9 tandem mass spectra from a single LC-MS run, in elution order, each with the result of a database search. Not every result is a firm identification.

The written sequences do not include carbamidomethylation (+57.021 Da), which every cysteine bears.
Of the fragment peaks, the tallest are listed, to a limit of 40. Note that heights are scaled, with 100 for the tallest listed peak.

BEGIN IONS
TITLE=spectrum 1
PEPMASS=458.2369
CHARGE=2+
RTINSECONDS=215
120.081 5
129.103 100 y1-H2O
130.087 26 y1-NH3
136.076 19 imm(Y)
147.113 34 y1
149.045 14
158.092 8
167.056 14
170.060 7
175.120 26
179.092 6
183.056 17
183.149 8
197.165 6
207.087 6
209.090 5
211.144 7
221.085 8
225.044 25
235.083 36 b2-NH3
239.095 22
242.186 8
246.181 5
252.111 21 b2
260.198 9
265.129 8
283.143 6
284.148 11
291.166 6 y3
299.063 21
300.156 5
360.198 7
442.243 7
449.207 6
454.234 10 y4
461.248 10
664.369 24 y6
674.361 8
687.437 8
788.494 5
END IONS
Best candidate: NHPLYGSK
Confidence: 0.80

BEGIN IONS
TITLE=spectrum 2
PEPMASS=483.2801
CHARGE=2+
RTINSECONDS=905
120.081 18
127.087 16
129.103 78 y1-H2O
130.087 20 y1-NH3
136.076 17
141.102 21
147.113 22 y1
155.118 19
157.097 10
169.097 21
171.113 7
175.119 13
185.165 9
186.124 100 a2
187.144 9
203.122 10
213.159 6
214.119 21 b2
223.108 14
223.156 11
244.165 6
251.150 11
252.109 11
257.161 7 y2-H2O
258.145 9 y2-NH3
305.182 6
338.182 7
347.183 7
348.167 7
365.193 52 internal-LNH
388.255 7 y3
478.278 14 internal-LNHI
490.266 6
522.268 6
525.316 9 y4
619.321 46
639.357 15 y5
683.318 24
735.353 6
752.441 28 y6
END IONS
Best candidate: NVLNHIQK
Confidence: 0.95

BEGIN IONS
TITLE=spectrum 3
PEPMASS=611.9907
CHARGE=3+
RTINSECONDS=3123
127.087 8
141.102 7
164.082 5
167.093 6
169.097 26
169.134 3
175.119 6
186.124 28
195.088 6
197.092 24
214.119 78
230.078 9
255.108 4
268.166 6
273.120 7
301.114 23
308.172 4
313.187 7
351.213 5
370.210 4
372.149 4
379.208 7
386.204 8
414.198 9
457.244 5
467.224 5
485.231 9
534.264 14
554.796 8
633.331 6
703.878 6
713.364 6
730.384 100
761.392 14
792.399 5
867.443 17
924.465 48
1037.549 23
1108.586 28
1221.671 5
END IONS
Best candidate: not identified

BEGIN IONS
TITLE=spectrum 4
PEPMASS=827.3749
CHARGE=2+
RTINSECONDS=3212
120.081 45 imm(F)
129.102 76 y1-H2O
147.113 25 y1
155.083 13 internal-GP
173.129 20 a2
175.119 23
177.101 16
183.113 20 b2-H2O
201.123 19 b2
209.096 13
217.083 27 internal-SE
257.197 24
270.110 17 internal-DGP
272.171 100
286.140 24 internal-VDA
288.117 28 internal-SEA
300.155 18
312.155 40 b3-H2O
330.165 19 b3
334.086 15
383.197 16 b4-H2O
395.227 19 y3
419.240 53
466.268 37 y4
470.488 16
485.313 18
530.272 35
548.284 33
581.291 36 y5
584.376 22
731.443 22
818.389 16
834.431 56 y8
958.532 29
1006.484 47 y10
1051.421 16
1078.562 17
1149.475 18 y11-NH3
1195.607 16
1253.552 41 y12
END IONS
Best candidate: LSEASCGDGPVDATFK
Confidence: 0.99

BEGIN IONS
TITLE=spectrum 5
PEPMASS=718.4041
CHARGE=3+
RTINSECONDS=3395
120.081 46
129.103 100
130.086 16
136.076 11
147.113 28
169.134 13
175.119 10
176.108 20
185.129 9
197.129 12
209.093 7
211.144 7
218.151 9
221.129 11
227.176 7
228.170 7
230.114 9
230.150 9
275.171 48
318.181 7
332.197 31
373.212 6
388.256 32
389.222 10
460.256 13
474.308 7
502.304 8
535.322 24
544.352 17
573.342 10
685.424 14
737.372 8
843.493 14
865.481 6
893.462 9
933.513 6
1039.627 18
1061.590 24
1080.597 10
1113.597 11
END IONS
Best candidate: none found

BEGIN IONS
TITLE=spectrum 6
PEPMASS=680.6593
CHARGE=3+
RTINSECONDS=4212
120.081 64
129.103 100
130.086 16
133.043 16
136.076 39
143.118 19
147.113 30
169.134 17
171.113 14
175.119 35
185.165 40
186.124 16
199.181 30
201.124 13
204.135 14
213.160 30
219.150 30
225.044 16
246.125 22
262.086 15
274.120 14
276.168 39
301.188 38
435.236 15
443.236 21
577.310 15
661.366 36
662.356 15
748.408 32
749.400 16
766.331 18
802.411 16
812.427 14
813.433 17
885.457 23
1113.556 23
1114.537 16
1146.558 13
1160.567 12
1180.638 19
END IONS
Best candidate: none found

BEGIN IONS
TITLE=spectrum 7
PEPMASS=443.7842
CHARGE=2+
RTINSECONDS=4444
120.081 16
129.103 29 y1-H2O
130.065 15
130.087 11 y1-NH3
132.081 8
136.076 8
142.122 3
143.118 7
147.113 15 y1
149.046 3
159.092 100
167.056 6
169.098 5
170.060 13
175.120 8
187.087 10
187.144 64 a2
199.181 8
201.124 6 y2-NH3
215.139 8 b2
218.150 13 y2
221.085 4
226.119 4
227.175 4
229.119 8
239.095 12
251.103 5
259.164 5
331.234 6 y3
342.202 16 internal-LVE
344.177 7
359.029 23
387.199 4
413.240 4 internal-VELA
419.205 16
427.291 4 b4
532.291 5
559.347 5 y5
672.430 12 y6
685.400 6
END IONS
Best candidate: LTLVELAK
Confidence: 0.90

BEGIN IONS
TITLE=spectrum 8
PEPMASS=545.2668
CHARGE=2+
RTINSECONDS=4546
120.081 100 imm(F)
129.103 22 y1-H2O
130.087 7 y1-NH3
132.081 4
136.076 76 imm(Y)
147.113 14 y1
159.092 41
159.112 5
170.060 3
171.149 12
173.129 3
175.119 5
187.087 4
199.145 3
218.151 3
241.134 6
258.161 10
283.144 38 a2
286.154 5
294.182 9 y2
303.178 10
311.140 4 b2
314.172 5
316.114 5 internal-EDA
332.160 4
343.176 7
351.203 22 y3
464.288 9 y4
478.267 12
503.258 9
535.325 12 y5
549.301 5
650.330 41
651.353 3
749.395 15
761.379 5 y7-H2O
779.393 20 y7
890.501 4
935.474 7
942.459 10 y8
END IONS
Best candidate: FYEDALGFK
Confidence: 0.99

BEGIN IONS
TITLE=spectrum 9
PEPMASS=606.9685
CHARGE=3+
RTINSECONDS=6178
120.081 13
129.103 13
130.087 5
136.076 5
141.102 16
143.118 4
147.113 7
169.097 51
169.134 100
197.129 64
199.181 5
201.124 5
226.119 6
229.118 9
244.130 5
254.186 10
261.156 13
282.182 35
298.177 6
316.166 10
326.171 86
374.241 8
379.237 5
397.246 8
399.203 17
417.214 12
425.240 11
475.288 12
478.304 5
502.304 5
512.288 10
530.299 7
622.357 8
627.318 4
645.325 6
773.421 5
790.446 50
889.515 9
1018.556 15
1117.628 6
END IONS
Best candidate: unidentified

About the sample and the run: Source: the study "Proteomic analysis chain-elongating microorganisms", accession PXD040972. Experimental condition: organism: Clostridium kluyveri-dominated enrichment culture; material: cell pellet; medium: mineral medium. Proteins were cut into peptides with trypsin. MS2 spectra: HCD, acquired on Q Exactive.